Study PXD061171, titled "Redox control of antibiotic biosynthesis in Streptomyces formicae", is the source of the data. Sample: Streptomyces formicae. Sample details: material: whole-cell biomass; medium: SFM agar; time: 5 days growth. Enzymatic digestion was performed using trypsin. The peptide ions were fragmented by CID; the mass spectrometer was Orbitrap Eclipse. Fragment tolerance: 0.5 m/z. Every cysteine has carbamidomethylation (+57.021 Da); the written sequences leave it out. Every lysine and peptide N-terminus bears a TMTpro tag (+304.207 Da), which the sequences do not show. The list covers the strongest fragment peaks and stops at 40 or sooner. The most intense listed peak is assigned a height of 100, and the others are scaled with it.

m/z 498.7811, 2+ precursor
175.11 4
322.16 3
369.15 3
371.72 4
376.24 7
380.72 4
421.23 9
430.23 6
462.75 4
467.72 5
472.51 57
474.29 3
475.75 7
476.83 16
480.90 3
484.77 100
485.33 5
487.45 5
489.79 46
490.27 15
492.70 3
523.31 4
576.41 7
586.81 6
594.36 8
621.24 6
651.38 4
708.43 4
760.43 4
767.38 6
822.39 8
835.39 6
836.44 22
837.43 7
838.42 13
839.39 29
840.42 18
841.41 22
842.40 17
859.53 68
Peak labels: [(175.11, "y1"), (474.29, "y5"), (621.24, "y6"), (376.24, "b1"), (523.31, "b2"), (594.36, "b3"), (651.38, "b4"), (708.43, "b5"), (822.39, "b6"), (576.41, "b3-H2O"), (489.79, "precursor-H2O²⁺")]
Ranking:
#1 AFAGGNR: 0.85
#2 none of these: 0.15
Error: +0.3 ppm
Matched intensity: 18%
Measured neutral mass: 995.548 Da
Order not shown by the fragments: none